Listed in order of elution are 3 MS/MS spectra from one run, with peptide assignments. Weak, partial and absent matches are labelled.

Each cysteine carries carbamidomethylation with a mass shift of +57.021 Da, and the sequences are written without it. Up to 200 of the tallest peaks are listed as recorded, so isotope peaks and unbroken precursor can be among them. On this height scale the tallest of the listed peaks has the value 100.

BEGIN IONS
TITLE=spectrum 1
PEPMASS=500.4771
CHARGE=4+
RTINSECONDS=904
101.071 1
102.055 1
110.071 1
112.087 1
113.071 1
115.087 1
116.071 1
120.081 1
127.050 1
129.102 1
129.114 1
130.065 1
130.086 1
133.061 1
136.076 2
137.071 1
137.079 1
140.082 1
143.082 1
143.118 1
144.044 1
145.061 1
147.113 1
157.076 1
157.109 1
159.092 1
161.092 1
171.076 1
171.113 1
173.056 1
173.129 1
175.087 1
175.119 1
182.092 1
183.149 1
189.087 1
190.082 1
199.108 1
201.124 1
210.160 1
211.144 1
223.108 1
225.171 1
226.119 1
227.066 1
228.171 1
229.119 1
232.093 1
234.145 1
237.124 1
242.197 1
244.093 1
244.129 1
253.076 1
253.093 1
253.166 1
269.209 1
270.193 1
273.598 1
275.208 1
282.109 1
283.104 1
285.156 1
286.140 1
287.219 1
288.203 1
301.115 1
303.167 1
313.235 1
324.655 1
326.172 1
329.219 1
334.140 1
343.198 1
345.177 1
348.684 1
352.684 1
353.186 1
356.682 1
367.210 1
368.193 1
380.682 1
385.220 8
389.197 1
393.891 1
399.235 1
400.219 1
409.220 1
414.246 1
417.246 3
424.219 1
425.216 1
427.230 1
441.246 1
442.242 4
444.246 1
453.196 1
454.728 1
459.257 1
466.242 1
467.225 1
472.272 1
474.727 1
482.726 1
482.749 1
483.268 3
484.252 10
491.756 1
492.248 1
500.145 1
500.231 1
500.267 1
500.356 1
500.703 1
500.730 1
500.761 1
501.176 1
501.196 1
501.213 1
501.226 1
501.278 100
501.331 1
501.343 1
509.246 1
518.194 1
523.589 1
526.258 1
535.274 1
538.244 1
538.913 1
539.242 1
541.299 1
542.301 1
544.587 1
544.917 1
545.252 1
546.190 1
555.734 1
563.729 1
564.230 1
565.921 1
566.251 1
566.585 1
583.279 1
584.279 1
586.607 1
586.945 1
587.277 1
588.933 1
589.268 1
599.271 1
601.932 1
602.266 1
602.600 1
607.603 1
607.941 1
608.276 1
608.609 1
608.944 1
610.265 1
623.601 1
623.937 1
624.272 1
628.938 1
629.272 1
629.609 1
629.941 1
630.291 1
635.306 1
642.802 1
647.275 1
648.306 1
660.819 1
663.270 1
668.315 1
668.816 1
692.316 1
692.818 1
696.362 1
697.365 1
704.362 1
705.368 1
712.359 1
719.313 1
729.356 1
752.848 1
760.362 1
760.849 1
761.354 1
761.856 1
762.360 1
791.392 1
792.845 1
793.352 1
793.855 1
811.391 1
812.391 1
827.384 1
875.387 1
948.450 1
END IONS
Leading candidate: IGDQW[Oxidation]DKQHDLGHM[Oxidation]MR
Match confidence: speculative
Also possible: IGDQW[Oxidation]DKQHDLGHMM[Oxidation]R (speculative)
Peak annotations (best match):
y1: 175.119
y3: 453.196
y5: 647.275
y6: 760.362
y6++: 380.682
y7: 875.387
y11++: 692.316
y12++: 793.352
y14+++: 610.265
y15+++: 629.272
b2: 171.113
b3: 286.140
y1-H2O: 157.109
y3-CH4SO: 389.197
y4-CH4SO: 526.258
y5-CH4SO: 583.279
y6-CH4SO: 696.362
y6-CH4SO++: 348.684
y7-CH4SO: 811.391
y8-CH4SO: 948.450
y12-CH4SO++: 761.354
a2: 143.118
imm(Q): 101.071
imm(H): 110.071
imm(R-NH3): 112.087
imm(R): 129.114
imm(W): 159.092
y15+++ iso1: 629.609
y15+++ iso2: 629.941
y11++ iso1: 692.818
y6-CH4SO iso1: 697.365
y12-CH4SO++ iso1: 761.856
y12-CH4SO++ iso2: 762.360
y12++ iso1: 793.855
y7-CH4SO iso1: 812.391

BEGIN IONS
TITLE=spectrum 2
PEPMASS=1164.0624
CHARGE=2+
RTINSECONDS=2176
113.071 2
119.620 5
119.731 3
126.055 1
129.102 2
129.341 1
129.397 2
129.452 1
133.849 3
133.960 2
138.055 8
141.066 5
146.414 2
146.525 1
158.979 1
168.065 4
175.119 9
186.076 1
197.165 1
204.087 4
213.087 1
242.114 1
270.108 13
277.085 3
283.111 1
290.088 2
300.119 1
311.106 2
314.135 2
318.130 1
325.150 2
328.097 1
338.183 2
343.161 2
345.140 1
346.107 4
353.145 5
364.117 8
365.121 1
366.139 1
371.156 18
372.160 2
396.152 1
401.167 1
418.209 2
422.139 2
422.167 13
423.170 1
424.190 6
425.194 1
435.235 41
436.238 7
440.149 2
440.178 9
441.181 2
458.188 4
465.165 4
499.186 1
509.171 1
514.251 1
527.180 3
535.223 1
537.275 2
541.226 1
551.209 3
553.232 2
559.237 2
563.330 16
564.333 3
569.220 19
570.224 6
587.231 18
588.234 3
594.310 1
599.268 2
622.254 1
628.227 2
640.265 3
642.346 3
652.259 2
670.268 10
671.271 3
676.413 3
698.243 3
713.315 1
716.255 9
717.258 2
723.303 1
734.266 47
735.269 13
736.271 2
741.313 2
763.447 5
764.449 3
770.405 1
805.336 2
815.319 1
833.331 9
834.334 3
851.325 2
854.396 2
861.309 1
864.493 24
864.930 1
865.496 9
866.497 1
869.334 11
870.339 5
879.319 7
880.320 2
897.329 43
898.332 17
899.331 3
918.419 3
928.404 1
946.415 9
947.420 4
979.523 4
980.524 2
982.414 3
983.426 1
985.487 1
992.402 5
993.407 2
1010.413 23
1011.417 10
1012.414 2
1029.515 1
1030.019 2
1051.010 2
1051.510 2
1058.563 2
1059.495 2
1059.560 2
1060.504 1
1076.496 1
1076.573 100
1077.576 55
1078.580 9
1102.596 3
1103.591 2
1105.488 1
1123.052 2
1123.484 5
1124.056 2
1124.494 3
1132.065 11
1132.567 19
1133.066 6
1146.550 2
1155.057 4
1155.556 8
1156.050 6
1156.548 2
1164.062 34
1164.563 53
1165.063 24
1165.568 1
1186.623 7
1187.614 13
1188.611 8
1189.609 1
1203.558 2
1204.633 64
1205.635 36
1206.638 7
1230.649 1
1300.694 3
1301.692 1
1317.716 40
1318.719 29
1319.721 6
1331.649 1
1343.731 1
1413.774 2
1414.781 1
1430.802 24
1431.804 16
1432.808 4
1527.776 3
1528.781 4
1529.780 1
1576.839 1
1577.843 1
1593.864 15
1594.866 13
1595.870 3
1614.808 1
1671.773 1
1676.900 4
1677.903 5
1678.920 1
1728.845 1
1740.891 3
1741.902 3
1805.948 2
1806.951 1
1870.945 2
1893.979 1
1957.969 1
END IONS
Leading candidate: [Delta:H(2)C(2)]-GGETSEM[Oxidation]YLIQPDTSIKPYR
Match confidence: good
Matched intensity: 89%
Bonds covered: 18 of 19
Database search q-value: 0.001
Organism: Mus musculus
Peak annotations:
y1: 175.119
y2: 338.183
y3: 435.235
y4: 563.330
y5: 676.413
y6: 763.447
y7: 864.493
y8: 979.523
y9: 1076.573
y10: 1204.633
y11: 1317.716
y12: 1430.802
y13: 1593.864
y14: 1740.891
y17++: 1029.515
b2: 141.066
b3: 270.108
b4: 371.156
b5: 458.188
b6: 587.231
b7: 734.266
b8: 897.329
b9: 1010.413
y3-NH3: 418.209
y9-H2O: 1058.563
y10-H2O: 1186.623
y10-NH3: 1187.614
y10-NH3++: 594.310
y11-NH3: 1300.694
y12-NH3: 1413.774
y13-NH3: 1576.839
y14-CH4SO: 1676.900
y15-CH4SO: 1805.948
b4-H2O: 353.145
b5-H2O: 440.178
b6-H2O: 569.220
b7-CH4SO: 670.268
b7-H2O: 716.255
b8-CH4SO: 833.331
b8-H2O: 879.319
b9-CH4SO: 946.415
b9-H2O: 992.402
b10-CH4SO: 1059.495
b10-H2O: 1105.488
a2: 113.071
a3: 242.114
a4: 343.161
a6: 559.237
a8: 869.334
a9: 982.414
p-CH4SO++: 1132.065
p-H2O++: 1155.057
p-NH3++: 1155.556
p++: 1164.062
internal-PD: 213.087
internal-EM[Oxidation]: 277.085
internal-M[Oxidation]Y-CO: 283.111
internal-ETS-H2O: 300.119
internal-M[Oxidation]Y: 311.106
internal-PDT: 314.135
internal-ETS: 318.130
internal-SEM[Oxidation]-H2O: 346.107
internal-SEM[Oxidation]: 364.117
internal-PDTS: 401.167
internal-EM[Oxidation]Y-H2O: 422.139
internal-M[Oxidation]YL: 424.190
internal-EM[Oxidation]Y: 440.149
internal-TSEM[Oxidation]: 465.165
internal-PDTSI: 514.251
internal-SEM[Oxidation]Y: 527.180
internal-M[Oxidation]YLI: 537.275
internal-EM[Oxidation]YL: 553.232
internal-PDTSIK: 642.346
internal-SEM[Oxidation] iso1: 365.121
b4 iso1: 372.160
internal-M[Oxidation]YL iso1: 425.194
y3 iso1: 436.238
b5-H2O iso1: 441.181
y4 iso1: 564.333
b6-H2O iso1: 570.224
b6 iso1: 588.234
b7-CH4SO iso1: 671.271
b7-H2O iso1: 717.258
b7 iso1: 735.269
b7 iso2: 736.271
y6 iso1: 764.449
b8-CH4SO iso1: 834.334
y7 iso1: 865.496
y7 iso2: 866.497
a8 iso1: 870.339
b8-H2O iso1: 880.320
b8 iso1: 898.332
b8 iso2: 899.331
b9-CH4SO iso1: 947.420
y8 iso1: 980.524
a9 iso1: 983.426
b9-H2O iso1: 993.407
b9 iso1: 1011.417
b9 iso2: 1012.414
y17++ iso1: 1030.019
y9-H2O iso1: 1059.560
b10-CH4SO iso1: 1060.504
y9 iso1: 1077.576
y9 iso2: 1078.580
p-CH4SO++ iso1: 1132.567
p-CH4SO++ iso2: 1133.066
p-NH3++ iso1: 1156.050
p-NH3++ iso2: 1156.548
p++ iso1: 1164.563
p++ iso2: 1165.063
p++ iso3: 1165.568
y10-NH3 iso1: 1188.611
y10-NH3 iso2: 1189.609
y10 iso1: 1205.635
y10 iso2: 1206.638
y11-NH3 iso1: 1301.692
y11 iso1: 1318.719
y11 iso2: 1319.721
y12-NH3 iso1: 1414.781
y12 iso1: 1431.804
y12 iso2: 1432.808
y13-NH3 iso1: 1577.843
y13 iso1: 1594.866
y13 iso2: 1595.870
y14-CH4SO iso1: 1677.903
y14-CH4SO iso2: 1678.920
y14 iso1: 1741.902
y15-CH4SO iso1: 1806.951

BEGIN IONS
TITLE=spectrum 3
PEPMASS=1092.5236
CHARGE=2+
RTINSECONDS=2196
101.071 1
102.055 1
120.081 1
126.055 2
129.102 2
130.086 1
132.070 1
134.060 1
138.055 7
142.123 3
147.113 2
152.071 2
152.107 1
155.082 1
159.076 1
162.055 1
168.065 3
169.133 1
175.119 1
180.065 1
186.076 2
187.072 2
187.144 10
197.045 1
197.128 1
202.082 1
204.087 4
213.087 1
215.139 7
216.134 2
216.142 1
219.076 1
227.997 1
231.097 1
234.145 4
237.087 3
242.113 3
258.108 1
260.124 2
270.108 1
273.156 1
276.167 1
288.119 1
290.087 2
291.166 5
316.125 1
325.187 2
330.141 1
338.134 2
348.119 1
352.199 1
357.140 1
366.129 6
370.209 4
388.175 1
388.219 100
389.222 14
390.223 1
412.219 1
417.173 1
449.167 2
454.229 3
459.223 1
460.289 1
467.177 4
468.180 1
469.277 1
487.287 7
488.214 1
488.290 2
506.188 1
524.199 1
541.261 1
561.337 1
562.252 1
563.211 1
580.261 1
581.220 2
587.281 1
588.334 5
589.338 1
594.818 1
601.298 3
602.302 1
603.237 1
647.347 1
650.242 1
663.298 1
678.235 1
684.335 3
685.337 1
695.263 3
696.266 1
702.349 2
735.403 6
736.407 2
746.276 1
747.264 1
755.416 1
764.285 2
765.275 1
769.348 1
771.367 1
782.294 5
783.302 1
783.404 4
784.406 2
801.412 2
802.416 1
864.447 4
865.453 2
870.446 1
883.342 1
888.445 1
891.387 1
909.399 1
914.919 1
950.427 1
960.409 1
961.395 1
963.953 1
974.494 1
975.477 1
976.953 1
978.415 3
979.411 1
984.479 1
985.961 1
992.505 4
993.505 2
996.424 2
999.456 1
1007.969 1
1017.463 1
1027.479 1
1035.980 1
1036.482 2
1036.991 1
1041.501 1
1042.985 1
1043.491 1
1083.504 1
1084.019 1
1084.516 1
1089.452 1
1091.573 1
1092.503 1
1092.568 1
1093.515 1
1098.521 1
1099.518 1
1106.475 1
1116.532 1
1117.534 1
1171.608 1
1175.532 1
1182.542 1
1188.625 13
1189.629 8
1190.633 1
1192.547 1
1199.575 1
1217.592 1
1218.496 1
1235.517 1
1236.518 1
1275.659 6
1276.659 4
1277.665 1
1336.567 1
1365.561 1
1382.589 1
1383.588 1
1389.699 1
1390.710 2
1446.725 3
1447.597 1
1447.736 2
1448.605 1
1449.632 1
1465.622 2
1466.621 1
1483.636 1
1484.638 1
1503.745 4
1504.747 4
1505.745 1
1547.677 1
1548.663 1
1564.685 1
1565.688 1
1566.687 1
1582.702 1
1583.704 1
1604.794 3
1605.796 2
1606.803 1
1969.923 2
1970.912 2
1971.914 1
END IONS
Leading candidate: no confident match

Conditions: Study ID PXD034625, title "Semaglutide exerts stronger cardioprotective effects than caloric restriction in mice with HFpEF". Sampled organism(s): Mus musculus. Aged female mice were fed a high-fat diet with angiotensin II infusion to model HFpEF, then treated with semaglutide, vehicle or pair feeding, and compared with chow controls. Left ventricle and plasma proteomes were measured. Protein digestion was performed with trypsin. Fragmented by HCD.